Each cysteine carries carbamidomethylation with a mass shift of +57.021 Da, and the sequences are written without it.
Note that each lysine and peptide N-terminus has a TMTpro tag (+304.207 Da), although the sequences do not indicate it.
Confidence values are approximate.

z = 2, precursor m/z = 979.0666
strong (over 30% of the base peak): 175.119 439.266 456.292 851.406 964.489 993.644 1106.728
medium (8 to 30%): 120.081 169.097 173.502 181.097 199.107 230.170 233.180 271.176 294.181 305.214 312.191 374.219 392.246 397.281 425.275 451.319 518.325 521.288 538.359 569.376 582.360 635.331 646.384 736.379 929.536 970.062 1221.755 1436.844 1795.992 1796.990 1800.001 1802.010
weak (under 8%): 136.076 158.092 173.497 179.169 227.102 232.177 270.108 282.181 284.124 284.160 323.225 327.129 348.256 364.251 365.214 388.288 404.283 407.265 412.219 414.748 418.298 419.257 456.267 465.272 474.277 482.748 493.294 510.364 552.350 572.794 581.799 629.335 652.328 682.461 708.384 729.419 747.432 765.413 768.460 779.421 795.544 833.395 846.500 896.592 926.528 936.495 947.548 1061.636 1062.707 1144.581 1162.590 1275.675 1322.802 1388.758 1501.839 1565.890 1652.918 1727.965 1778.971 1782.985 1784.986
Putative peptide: SENTDIPTLLIPAIR
Chance of being right: 99%
Next best: nothing close
PTMs: only the fixed ones; Theoretical neutral mass: 1956.1216 Da; Error: -1.5 ppm; Share of listed intensity explained: 64%; Cleavages seen: 12 of 14; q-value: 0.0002; Taxon: Rattus norvegicus; Neutral mass: 1956.119 Da
Assigned peaks:
y1 175.119
y4 456.292
y5 569.376
y6 682.461
y7 795.544
y8 896.592
y9 993.644
y10 1106.728
y11 1221.755
y12 1322.802
y13 1436.844
y14 1565.890
b1 392.246
b2 521.288
b3 635.331
b4 736.379
b5 851.406
b6 964.489
b8 1162.590
b9 1275.675
b10 1388.758
b11 1501.839
y1-NH3 158.092
y2-NH3 271.176
y4-NH3 439.266
y5-NH3 552.350
b5-H2O 833.395
b8-H2O 1144.581
b13-NH3 1652.918
a1 364.251
a2 493.294
a4 708.384
a6 936.495
parent-H2O^2 970.062
internal PA 169.097
internal PT-H2O 181.097
internal PT 199.107
internal IPA 282.181
internal IPT-H2O 294.181
internal IPT 312.191
internal IPTL 425.275
internal PTLLI 538.359
cleaved tag 305.214

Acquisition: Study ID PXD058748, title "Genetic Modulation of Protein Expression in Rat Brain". Organism of origin: Rattus norvegicus. Sample details: material: whole brain. The enzyme used for digestion was trypsin. Spectra were acquired by HCD fragmentation; the instrument was Orbitrap Fusion.